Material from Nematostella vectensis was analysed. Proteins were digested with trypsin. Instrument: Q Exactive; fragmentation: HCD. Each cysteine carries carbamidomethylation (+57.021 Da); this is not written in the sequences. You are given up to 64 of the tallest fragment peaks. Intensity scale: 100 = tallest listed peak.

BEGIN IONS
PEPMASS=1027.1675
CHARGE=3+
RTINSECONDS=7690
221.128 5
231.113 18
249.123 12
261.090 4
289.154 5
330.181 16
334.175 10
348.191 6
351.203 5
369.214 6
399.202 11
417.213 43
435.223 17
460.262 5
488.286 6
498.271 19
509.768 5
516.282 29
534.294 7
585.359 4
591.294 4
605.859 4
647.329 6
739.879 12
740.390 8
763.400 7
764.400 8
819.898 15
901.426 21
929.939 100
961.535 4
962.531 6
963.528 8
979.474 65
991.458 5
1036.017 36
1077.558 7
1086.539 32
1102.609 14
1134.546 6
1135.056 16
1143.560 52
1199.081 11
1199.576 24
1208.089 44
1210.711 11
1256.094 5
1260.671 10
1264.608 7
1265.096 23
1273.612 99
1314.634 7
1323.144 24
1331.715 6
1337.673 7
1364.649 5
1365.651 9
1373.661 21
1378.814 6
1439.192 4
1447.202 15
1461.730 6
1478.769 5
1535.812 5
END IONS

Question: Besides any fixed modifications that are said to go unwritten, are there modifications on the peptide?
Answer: Modifications to report: none.

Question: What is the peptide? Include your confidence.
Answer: SVFTVMENTLVGYCPVTYTTLNERER
Confidence: 99%
Close rivals: none close

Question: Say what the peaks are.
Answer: y3 (460.262) | y8++ (509.768) | y9++ (591.294) | y12 (1478.769) | y12++ (739.879) | y13++ (819.898) | y14++ (901.426) | y15++ (929.939) | y16++ (979.474) | y17++ (1036.017) | y18++ (1086.539) | y19++ (1143.560) | y20++ (1208.089) | y21++ (1273.612) | y22++ (1323.144) | y23++ (1373.661) | y24++ (1447.202) | b3 (334.175) | b4 (435.223) | b5 (534.294) | y12-NH3 (1461.730) | y19-H2O++ (1134.546) | y19-NH3++ (1135.056) | y20-H2O++ (1199.081) | y20-NH3++ (1199.576) | y21-NH3++ (1265.096) | y22-NH3++ (1314.634) | y23-H2O++ (1364.649) | b4-H2O (417.213) | b5-H2O (516.282) | b9-H2O (991.458) | internal FT-CO (221.128) | internal FT-H2O (231.113) | internal FT (249.123) | internal ME (261.090) | internal VFT-H2O (330.181) | internal VFT (348.191)

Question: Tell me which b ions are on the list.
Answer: b3, b4 and b5.

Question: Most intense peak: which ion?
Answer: The ion y15++ gives the peak at m/z 929.939; it corresponds to the last 15 residues (GYCPVTYTTLNERER), charge 2+.